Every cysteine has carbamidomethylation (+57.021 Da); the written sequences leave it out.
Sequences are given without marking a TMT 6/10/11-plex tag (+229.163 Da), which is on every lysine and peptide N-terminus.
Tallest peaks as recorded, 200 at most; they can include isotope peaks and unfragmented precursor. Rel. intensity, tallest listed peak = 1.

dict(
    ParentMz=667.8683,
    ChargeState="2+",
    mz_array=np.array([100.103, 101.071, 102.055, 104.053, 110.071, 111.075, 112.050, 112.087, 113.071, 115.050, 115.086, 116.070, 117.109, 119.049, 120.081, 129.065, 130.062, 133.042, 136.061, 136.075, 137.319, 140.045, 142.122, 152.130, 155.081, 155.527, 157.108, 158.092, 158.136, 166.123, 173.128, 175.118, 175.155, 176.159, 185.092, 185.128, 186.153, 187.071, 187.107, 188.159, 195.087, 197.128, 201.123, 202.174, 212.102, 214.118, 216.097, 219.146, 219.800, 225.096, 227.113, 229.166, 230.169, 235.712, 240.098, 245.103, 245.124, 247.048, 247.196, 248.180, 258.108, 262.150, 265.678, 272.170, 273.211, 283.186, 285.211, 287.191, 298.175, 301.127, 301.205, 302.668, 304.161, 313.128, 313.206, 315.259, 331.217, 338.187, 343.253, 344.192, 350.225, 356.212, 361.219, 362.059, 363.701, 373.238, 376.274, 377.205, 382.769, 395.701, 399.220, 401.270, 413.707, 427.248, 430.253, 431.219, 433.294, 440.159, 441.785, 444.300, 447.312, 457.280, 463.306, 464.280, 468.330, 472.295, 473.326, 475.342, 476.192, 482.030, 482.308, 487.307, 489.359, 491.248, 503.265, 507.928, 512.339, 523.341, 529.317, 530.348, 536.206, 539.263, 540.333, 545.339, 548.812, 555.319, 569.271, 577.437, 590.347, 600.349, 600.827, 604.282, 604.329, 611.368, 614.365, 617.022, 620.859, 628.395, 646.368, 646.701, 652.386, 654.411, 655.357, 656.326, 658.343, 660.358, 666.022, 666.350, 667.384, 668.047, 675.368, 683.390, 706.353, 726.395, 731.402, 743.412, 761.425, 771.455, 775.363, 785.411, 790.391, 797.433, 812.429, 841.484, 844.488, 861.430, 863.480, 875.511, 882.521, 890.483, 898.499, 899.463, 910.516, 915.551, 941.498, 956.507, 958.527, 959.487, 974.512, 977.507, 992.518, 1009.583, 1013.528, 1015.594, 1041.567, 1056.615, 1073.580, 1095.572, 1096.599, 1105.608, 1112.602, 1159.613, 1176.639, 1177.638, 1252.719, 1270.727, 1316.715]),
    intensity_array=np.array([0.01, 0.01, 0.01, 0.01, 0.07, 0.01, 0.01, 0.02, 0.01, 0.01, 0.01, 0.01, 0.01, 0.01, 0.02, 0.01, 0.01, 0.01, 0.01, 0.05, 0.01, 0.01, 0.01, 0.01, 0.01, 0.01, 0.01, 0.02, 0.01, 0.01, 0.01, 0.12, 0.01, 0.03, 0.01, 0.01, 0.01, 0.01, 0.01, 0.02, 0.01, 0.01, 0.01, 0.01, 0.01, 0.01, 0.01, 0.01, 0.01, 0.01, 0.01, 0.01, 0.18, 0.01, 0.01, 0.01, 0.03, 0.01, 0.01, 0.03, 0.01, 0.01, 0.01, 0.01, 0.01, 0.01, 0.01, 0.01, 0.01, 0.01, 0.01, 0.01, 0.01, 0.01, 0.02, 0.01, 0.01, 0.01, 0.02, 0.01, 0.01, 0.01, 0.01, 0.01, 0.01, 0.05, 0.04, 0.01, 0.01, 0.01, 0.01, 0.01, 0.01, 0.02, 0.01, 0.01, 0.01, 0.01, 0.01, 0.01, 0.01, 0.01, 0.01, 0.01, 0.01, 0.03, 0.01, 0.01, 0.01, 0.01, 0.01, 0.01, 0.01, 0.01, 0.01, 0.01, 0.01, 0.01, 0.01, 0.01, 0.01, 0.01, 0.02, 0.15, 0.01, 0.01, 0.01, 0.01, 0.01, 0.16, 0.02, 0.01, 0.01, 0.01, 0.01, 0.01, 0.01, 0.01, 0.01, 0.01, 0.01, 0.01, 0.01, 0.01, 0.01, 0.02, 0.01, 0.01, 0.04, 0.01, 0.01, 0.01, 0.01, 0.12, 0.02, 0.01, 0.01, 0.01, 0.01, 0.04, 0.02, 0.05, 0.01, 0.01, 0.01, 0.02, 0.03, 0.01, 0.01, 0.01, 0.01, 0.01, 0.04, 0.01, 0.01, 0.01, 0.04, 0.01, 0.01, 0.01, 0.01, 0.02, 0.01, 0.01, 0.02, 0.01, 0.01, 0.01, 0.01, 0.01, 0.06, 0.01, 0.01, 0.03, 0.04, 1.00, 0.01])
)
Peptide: M[Oxidation]NLADALVSR
Posterior probability: 99%
Other candidates: none in contention
Error: -0.5 ppm
Cleavages seen: 9 of 9
Protein match: cAMP-dependent protein kinase type II regulatory subunit (NEMVEDRAFT_v1g169332, A7SDH8)
Position in protein: 264-273
Species: Nematostella vectensis
Observed mass: 1333.722 Da
Order not fixed by the main ion series: none
Marked peaks: 104.053 immonium M | 112.087 immonium R-NH3 | 157.108 y1-H2O | 158.092 y1-NH3 | 175.118 y1 | 230.169 cleaved tag | 245.124 y2-NH3 | 262.150 y2 | 344.192 y3-NH3 | 361.219 y3 | 377.205 b1 | 427.248 b2-CH4SO | 457.280 y4-NH3 | 491.248 b2 | 540.333 b3-CH4SO | 545.339 y5 | 604.329 b3 | 611.368 b4-CH4SO | 658.343 b4-NH3 | 660.358 y6 | 675.368 b4 | 726.395 b5-CH4SO | 731.402 y7 | 790.391 b5 | 797.433 b6-CH4SO | 844.488 y8 | 861.430 b6 | 910.516 b7-CH4SO | 941.498 y9-NH3 | 956.507 b7-H2O | 958.527 y9 | 974.512 b7 | 1009.583 b8-CH4SO | 1073.580 b8

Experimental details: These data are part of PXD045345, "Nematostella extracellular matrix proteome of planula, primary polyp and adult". The sample was prepared from Nematostella vectensis. Enzyme used for proteolysis: trypsin. The experiment used Q Exactive as its mass spectrometer.